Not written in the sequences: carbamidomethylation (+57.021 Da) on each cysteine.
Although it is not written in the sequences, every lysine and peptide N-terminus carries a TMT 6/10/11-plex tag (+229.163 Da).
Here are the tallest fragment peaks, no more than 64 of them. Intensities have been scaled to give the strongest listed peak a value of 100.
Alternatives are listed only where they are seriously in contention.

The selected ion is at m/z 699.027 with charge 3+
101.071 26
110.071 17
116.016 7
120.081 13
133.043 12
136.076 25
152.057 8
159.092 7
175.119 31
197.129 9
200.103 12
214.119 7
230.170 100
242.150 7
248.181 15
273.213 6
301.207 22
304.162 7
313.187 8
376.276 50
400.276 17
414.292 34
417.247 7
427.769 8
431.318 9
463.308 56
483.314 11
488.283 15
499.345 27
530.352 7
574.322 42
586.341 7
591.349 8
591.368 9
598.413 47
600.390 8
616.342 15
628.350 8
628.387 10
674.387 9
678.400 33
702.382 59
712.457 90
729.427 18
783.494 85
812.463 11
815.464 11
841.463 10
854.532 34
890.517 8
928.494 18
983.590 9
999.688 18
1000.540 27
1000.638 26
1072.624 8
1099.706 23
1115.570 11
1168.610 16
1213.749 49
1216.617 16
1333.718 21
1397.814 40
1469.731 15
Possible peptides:
  ALCQITDSTM[+15.9949]LQAIER (0.99)
Calculated monoisotopic mass: 2094.0652 Da | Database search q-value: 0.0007 | Protein match: Coatomer subunit gamma-1 (COPG1, Q9Y678) | Location: 127-142 | Species: Homo sapiens | Observed mass: 2094.059 Da | Order not shown by the fragments: T6-M10
Explained peaks:
101.071 26 immonium Q
110.071 17 none
116.016 7 none
120.081 13 none
133.043 12 immonium C(cam)
136.076 25 none
152.057 8 none
159.092 7 none
175.119 31 y(1)
197.129 9 none
200.103 12 none
214.119 7 none
230.170 100 whole tag
242.150 7 none
248.181 15 none
273.213 6 a(1)
301.207 22 b(1)
304.162 7 y(2)
313.187 8 none
376.276 50 none
400.276 17 none
414.292 34 b(2)
417.247 7 y(3)
427.769 8 none
431.318 9 none
463.308 56 none
483.314 11 none
488.283 15 y(4)
499.345 27 none
530.352 7 none
574.322 42 b(3)
586.341 7 none
591.349 8 none
591.368 9 none
598.413 47 none
600.390 8 none
616.342 15 y(5)
628.350 8 none
628.387 10 none
674.387 9 a(4)
678.400 33 none
702.382 59 b(4)
712.457 90 none
729.427 18 y(6)
783.494 85 none
812.463 11 y(7)-CH4SO
815.464 11 b(5)
841.463 10 none
854.532 34 none
890.517 8 none
928.494 18 none
983.590 9 none
999.688 18 none
1000.540 27 y(9)-CH4SO
1000.638 26 none
1072.624 8 none
1099.706 23 none
1115.570 11 y(10)-CH4SO
1168.610 16 none
1213.749 49 none
1216.617 16 y(11)-CH4SO
1333.718 21 none
1397.814 40 none
1469.731 15 none

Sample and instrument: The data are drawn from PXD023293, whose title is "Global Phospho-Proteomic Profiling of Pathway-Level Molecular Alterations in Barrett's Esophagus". Derived from Homo sapiens. Sample conditions: material: esophageal biopsy; multiplexed: Barrett's esophagus, paired adjacent normal and non-Barrett's control biopsies. Protease: trypsin. Instrument of acquisition: Q Exactive HF-X. Charge deconvolution was applied to those fragments whose charge was readable.